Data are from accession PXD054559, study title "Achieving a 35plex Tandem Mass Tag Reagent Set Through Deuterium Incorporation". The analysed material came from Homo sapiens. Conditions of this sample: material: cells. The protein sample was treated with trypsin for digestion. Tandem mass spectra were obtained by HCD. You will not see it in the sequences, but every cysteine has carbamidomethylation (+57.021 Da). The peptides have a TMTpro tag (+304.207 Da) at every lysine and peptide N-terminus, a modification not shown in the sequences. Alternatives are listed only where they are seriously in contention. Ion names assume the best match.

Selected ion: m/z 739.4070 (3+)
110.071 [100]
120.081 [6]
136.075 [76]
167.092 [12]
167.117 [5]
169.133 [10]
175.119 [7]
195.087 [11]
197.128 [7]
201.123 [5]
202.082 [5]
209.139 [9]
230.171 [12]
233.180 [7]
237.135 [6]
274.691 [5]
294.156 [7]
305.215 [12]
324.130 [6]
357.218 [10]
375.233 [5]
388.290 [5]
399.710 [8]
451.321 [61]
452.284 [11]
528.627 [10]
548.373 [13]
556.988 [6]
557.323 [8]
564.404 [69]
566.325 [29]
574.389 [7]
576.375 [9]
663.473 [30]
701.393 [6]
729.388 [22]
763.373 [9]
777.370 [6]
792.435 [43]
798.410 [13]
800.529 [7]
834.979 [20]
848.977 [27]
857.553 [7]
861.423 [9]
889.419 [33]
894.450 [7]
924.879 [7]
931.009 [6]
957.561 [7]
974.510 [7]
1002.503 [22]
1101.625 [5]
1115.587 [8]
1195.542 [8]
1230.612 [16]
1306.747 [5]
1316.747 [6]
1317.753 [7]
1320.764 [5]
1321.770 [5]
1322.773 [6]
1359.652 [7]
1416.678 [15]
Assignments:
451.321: y1
564.404: y2
663.473: y3
800.529: y4
857.553: y5
1101.625: y7
452.284: b1
566.325: b2
729.388: b3
889.419: b4
1002.503: b5
1115.587: b6
1230.612: b7
1359.652: b8
1416.678: b9
777.370: b10++
701.393: a3
861.423: a4
974.510: a5
167.092: int. GH-CO
195.087: int. GH
209.139: int. HV-CO
237.135: int. HV
294.156: int. GHV
324.130: int. EGH
110.071: immonium H
120.081: immonium F
136.075: immonium Y
305.215: cleaved tag
Match: FNYCILDEGHVIK
Probability: 99%
Modified residues: only the fixed ones | Chemical formula: C89[13C]14H160N20[15N]4O27S | Monoisotopic mass: 2215.1957 Da | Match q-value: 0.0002 | Source protein: TATA-binding protein-associated factor 172 (BTAF1, O14981) | Protein's organism: Homo sapiens | Order not shown by the fragments: none